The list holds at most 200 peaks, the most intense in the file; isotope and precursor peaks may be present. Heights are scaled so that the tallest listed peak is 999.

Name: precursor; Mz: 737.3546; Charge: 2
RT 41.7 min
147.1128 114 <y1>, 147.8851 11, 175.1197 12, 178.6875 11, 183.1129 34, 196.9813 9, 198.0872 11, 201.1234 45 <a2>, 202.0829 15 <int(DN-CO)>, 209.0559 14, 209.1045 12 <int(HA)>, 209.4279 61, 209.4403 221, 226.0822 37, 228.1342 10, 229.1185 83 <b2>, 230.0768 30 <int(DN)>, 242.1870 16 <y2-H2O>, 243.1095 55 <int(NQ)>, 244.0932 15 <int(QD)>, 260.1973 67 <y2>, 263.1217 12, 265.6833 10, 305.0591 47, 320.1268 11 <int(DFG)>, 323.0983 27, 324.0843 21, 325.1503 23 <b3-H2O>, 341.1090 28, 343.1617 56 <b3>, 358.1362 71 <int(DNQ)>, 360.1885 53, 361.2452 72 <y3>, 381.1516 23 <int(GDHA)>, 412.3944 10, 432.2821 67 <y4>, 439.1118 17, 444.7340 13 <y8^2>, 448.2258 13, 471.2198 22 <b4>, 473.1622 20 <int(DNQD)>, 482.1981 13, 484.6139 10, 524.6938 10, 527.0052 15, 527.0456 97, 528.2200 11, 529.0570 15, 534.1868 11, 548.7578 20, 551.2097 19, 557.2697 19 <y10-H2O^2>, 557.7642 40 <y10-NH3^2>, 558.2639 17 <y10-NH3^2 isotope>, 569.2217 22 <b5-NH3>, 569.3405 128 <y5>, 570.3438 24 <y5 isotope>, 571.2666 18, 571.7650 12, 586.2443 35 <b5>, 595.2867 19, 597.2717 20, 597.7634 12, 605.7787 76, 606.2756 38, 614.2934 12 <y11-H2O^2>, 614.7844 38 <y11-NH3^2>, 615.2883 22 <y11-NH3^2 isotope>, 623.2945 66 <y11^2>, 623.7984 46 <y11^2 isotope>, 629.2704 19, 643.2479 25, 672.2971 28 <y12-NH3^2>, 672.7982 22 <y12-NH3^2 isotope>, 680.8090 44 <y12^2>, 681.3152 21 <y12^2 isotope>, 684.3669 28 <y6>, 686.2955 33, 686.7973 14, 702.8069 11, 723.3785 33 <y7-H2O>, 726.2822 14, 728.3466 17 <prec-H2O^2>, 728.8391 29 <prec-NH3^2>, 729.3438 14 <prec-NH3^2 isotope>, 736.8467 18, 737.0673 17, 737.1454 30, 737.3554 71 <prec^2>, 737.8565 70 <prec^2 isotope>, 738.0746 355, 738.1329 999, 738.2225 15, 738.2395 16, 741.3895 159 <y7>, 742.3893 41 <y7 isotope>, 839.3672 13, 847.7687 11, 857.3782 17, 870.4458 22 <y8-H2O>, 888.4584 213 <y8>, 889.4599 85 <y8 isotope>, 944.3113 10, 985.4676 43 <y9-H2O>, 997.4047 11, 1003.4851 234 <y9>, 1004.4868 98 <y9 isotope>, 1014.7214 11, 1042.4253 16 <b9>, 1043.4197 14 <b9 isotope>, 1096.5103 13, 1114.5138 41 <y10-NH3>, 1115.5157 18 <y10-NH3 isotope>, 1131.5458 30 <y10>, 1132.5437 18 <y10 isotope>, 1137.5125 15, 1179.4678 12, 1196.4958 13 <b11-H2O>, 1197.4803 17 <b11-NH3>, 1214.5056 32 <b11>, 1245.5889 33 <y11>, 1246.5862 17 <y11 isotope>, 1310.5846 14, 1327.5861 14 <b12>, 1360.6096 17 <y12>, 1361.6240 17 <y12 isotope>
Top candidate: LDNQDFGDHATLK
Confidence: very high, 99%
PTMs: none | Molecular formula: C63H96N18O23 | Share of listed intensity explained: 51% | Bond coverage: 12 of 12 | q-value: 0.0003 | Precursor neutral mass: 1472.695 Da | Order taken from the database: none

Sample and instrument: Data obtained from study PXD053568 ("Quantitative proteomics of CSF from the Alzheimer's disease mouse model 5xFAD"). The material is from Mus musculus. Experimental condition: material: cerebrospinal fluid. The digesting enzyme was trypsin. Instrument = Q Exactive HF; fragmentation = HCD.